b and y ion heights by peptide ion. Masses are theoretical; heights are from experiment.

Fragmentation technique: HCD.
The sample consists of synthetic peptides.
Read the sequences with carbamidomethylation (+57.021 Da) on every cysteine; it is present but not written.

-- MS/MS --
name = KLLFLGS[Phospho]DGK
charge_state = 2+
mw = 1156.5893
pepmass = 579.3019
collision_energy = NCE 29
# mz,RA (%),annotation
147.113,46.7,y1
204.134,100.0,y2
242.186,28.9,b2
319.161,15.6,y3
355.270,33.3,b3
502.339,26.7,b4
543.181,11.1,y5
615.423,20.0,b5
656.265,15.6,y6
803.333,31.1,y7
916.418,62.2,y8
954.470,8.9,b8
1029.502,26.7,y9

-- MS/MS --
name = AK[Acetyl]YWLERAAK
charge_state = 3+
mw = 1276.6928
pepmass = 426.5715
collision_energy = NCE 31
# mz,RA (%),annotation
147.113,11.0,y1
218.150,3.0,y2
242.150,34.0,b2
287.669,2.0,y5^2+
289.187,2.0,y3
344.211,7.0,y6^2+
405.213,6.0,b3
437.251,28.0,y7^2+
445.288,9.0,y4
495.264,3.0,b7^2+
518.782,40.0,y8^2+
574.331,32.0,y5
603.835,13.0,y9^2+
687.415,100.0,y6
873.494,43.0,y7
1036.557,6.0,y8
1060.557,2.0,b8

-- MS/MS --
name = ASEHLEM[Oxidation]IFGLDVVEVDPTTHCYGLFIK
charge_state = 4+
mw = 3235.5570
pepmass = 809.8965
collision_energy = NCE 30
# mz,RA (%),annotation
147.113,28.0,y1
260.197,19.0,y2
407.265,14.0,y3
407.674,25.0,b7^2+
425.178,4.0,b4
464.216,12.0,b8^2+
519.266,11.0,y8^2+
537.750,6.0,b9^2+
538.262,15.0,b5
566.261,22.0,b10^2+
620.313,4.0,y10^2+
667.305,22.0,b6
668.840,100.0,y11^2+
680.316,18.0,b12^2+
726.353,33.0,y12^2+
740.434,12.0,y6
775.887,34.0,y13^2+
814.340,68.0,b7
840.409,46.0,y14^2+
889.943,74.0,y15^2+
900.465,18.0,y7
927.424,83.0,b8
939.477,20.0,y16^2+
996.990,27.0,y17^2+
1037.524,23.0,y8
1053.532,5.0,y18^2+
1074.492,29.0,b9
1082.043,5.0,y19^2+
1131.514,37.0,b10
1138.571,5.0,y9
1244.598,5.0,b11
1336.672,32.0,y11
1359.625,20.0,b12
1451.699,12.0,y12

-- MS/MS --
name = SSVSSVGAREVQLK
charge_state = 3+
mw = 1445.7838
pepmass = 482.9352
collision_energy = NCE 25
# mz,RA (%),annotation
147.113,2.0,y1
175.071,12.0,b2
260.197,1.0,y2
274.140,2.0,b3
450.767,3.0,y8^2+
500.301,3.0,y9^2+
543.817,16.0,y10^2+
587.333,100.0,y11^2+
636.867,70.0,y12^2+
680.383,10.0,y13^2+

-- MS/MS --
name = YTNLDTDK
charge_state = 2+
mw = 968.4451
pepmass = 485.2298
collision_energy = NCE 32
# mz,RA (%),annotation
147.113,9.0,y1
262.140,12.0,y2
265.118,17.0,b2
363.187,43.0,y3
478.214,43.0,y4
591.298,30.0,y5
705.341,100.0,y6
806.389,96.0,y7

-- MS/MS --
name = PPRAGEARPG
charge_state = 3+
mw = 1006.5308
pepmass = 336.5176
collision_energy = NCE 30
# mz,RA (%),annotation
173.092,37.0,y2
176.111,3.0,b3^2+
195.113,20.0,b2
211.629,13.0,b4^2+
240.140,9.0,b5^2+
304.661,4.0,b6^2+
329.193,18.0,y3
340.180,2.0,b7^2+
351.214,4.0,b3
400.230,100.0,y4
418.230,3.0,b8^2+
422.251,13.0,b4
455.746,48.0,y9^2+
479.272,40.0,b5
529.273,25.0,y5
586.294,52.0,y6
608.315,7.0,b6
657.331,28.0,y7
679.352,2.0,b7

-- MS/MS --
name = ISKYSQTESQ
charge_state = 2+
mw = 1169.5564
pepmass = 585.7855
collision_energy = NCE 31
# mz,RA (%),annotation
147.076,60.0,y1
201.123,11.0,b2
234.108,100.0,y2
329.218,7.0,b3
363.151,4.0,y3
404.714,1.0,b7^2+
464.199,10.0,y4
469.235,2.0,b8^2+
492.282,14.0,b4
512.751,4.0,b9^2+
579.314,8.0,b5
592.257,5.0,y5
679.289,3.0,y6
707.372,11.0,b6
808.420,7.0,b7
842.353,3.0,y7
937.463,20.0,b8
970.448,13.0,y8
1024.495,10.0,b9
1057.480,25.0,y9